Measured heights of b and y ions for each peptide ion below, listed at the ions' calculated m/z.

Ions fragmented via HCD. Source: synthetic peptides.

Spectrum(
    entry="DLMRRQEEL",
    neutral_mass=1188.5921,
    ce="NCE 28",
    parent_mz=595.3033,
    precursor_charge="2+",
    peaks=[(132.102, 0.03, "y_1"), (229.118, 0.06, "b_2"), (261.145, 0.02, "y_2"), (336.684, 0.02, "b_5^2"), (400.713, 0.03, "b_6^2"), (415.728, 0.01, "y_6^2"), (465.235, 0.13, "b_7^2"), (481.248, 0.12, "y_7^2"), (516.260, 0.05, "b_4"), (529.756, 0.18, "b_8^2"), (537.790, 1.00, "y_8^2"), (672.361, 0.02, "b_5"), (674.347, 0.03, "y_5")]
)

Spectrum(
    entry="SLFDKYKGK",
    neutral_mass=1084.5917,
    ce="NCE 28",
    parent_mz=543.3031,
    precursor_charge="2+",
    peaks=[(147.113, 0.34, "y_1"), (201.123, 0.49, "b_2"), (204.134, 0.23, "y_2"), (332.229, 0.08, "y_3"), (348.192, 0.04, "b_3"), (443.245, 0.89, "y_7^2"), (463.219, 0.08, "b_4"), (495.293, 0.18, "y_4"), (499.787, 0.17, "y_8^2"), (623.388, 0.20, "y_5"), (738.414, 0.49, "y_6"), (754.377, 0.12, "b_6"), (882.472, 0.10, "b_7"), (885.483, 1.00, "y_7")]
)

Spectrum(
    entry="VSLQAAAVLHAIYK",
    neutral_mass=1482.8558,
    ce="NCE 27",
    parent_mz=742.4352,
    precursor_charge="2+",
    peaks=[(147.113, 0.32, "y_1"), (310.176, 0.31, "y_2"), (423.260, 0.12, "y_3"), (428.250, 0.24, "b_4"), (499.287, 0.15, "b_5"), (592.843, 0.36, "y_11^2"), (631.356, 0.26, "y_5"), (641.362, 0.22, "b_7"), (649.385, 0.48, "y_12^2"), (692.901, 0.28, "y_13^2"), (744.440, 0.47, "y_6"), (843.509, 0.35, "y_7"), (914.546, 0.63, "y_8"), (985.583, 0.91, "y_9"), (1056.620, 1.00, "y_10"), (1174.694, 0.22, "b_12"), (1184.679, 0.27, "y_11")]
)

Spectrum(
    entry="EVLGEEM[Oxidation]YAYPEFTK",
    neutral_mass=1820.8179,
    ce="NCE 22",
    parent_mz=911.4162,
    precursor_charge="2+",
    peaks=[(147.113, 0.05, "y_1"), (229.118, 0.20, "b_2"), (248.160, 0.10, "y_2"), (342.202, 0.08, "b_3"), (395.229, 0.09, "y_3"), (528.266, 0.09, "b_5"), (621.324, 1.00, "y_5"), (657.309, 0.07, "b_6"), (740.819, 0.08, "y_12^2"), (784.388, 0.34, "y_6"), (797.361, 0.73, "y_13^2"), (804.344, 0.07, "b_7"), (855.425, 0.25, "y_7"), (967.408, 0.05, "b_8"), (1018.488, 0.16, "y_8"), (1038.445, 0.17, "b_9"), (1165.523, 0.17, "y_9"), (1201.508, 0.29, "b_10"), (1294.566, 0.19, "y_10"), (1423.609, 0.08, "y_11"), (1480.630, 0.23, "y_12"), (1593.714, 0.05, "y_13")]
)

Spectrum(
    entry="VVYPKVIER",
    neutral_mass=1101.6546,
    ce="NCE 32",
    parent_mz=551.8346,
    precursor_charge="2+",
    peaks=[(175.119, 0.13, "y_1"), (199.144, 0.36, "b_2"), (304.162, 0.01, "y_2"), (322.708, 0.07, "y_5^2"), (362.207, 0.04, "b_3"), (371.235, 0.52, "y_6^2"), (417.246, 0.07, "y_3"), (452.766, 0.61, "y_7^2"), (502.300, 0.06, "y_8^2"), (516.314, 0.18, "y_4"), (644.409, 0.16, "y_5"), (686.424, 0.01, "b_6"), (741.462, 1.00, "y_6"), (904.525, 0.42, "y_7"), (1003.594, 0.04, "y_8")]
)

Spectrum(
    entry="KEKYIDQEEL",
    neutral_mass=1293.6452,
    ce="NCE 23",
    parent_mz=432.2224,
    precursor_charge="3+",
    peaks=[(132.102, 0.82, "y_1"), (258.145, 0.03, "b_2"), (331.697, 0.06, "b_5^2"), (389.211, 0.08, "b_6^2"), (453.240, 0.16, "b_7^2"), (517.761, 0.52, "b_8^2"), (549.303, 0.05, "b_4"), (582.283, 1.00, "b_9^2"), (662.387, 0.11, "b_5"), (777.414, 0.17, "b_6"), (905.473, 0.08, "b_7"), (1034.515, 0.10, "b_8")]
)

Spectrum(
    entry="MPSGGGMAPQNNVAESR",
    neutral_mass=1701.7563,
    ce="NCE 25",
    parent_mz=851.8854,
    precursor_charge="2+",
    peaks=[(229.101, 0.07, "b_2"), (262.151, 0.08, "y_2"), (316.133, 0.06, "b_3"), (391.194, 0.06, "y_3"), (430.175, 0.05, "b_5"), (462.231, 0.10, "y_4"), (487.197, 0.07, "b_6"), (618.237, 0.17, "b_7"), (689.275, 0.39, "b_8"), (694.323, 0.05, "y_14^2"), (737.839, 0.05, "y_15^2"), (786.365, 0.48, "y_16^2"), (789.385, 0.08, "y_7"), (917.444, 0.05, "y_8"), (1014.496, 1.00, "y_9"), (1085.533, 0.30, "y_10"), (1216.574, 0.07, "y_11"), (1273.595, 0.09, "y_12"), (1330.617, 0.08, "y_13"), (1387.638, 0.05, "y_14"), (1474.670, 0.12, "y_15")]
)

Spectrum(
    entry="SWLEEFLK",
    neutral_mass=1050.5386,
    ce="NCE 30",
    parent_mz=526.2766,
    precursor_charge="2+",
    peaks=[(147.113, 0.08, "y_1"), (260.197, 0.06, "y_2"), (274.119, 0.54, "b_2"), (387.203, 0.02, "b_3"), (407.265, 0.09, "y_3"), (536.308, 0.10, "y_4"), (665.350, 0.26, "y_5"), (778.435, 1.00, "y_6"), (964.514, 0.02, "y_7")]
)

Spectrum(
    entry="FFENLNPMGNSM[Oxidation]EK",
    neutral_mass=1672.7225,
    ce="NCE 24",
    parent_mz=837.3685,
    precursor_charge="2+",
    peaks=[(147.113, 0.02, "y_1"), (276.155, 0.01, "y_2"), (295.144, 0.11, "b_2"), (423.191, 0.02, "y_3"), (424.187, 0.08, "b_3"), (455.194, 0.01, "y_8^2"), (510.223, 0.07, "y_4"), (512.215, 0.01, "y_9^2"), (538.230, 0.08, "b_4"), (624.266, 0.03, "y_5"), (651.314, 0.18, "b_5"), (681.287, 0.13, "y_6"), (690.300, 0.05, "y_12^2"), (763.834, 0.03, "y_13^2"), (765.357, 0.18, "b_6"), (812.328, 0.03, "y_7"), (862.409, 0.01, "b_7"), (909.380, 1.00, "y_8"), (993.450, 0.03, "b_8"), (1023.423, 0.39, "y_9"), (1136.507, 0.08, "y_10"), (1250.550, 0.08, "y_11"), (1251.546, 0.03, "b_11"), (1379.593, 0.05, "y_12")]
)

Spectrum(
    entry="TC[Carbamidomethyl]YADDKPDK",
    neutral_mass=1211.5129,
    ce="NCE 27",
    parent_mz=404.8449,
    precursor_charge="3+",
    peaks=[(147.113, 0.71, "y_1"), (262.086, 0.46, "b_2"), (301.661, 0.49, "y_5^2"), (359.193, 1.00, "y_3"), (394.693, 0.73, "y_7^2"), (476.225, 0.98, "y_8^2"), (556.240, 0.85, "y_9^2"), (717.341, 0.66, "y_6"), (788.378, 0.81, "y_7")]
)